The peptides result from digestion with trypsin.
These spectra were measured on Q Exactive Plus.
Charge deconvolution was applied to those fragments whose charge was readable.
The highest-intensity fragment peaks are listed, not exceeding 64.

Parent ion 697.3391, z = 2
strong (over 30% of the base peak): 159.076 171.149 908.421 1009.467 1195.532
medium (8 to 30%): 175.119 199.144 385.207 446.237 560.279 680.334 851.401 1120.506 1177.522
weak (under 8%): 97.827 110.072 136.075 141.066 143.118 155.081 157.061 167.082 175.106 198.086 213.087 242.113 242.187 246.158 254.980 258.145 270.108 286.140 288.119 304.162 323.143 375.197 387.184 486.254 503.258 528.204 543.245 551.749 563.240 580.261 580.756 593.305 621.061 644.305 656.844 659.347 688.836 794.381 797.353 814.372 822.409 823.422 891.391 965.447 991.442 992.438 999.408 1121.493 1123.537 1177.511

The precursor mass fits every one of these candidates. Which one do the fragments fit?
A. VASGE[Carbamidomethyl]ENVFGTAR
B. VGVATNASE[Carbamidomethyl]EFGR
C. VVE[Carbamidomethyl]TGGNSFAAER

VVE[Carbamidomethyl]TGGNSFAAER, candidate C. Looking at matched b and y ions, we get 3 for A, 1 for B and 14 for C.

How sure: very likely
Fragment matches: 141.066 (internal TG-H2O); 159.076 (internal TG); 171.149 (a2+); 175.119 (y1+); 199.144 (b2+); 258.145 (internal VE[Carbamidomethyl]-CO); 270.108 (internal E[Carbamidomethyl]T-H2O); 286.140 (internal VE[Carbamidomethyl]); 288.119 (internal E[Carbamidomethyl]T); 304.162 (y2+); 375.197 (y3+); 385.207 (b3+); 387.184 (internal VE[Carbamidomethyl]T); 446.237 (y4+); 486.254 (b4+); 593.305 (y5+); 680.334 (y6+); 794.381 (y7+); 851.401 (y8+); 891.391 (y9-NH3+); 908.421 (y9+); 992.438 (y10-NH3+); 1009.467 (y10+); 1177.522 (y11-H2O+); 1195.532 (y11+)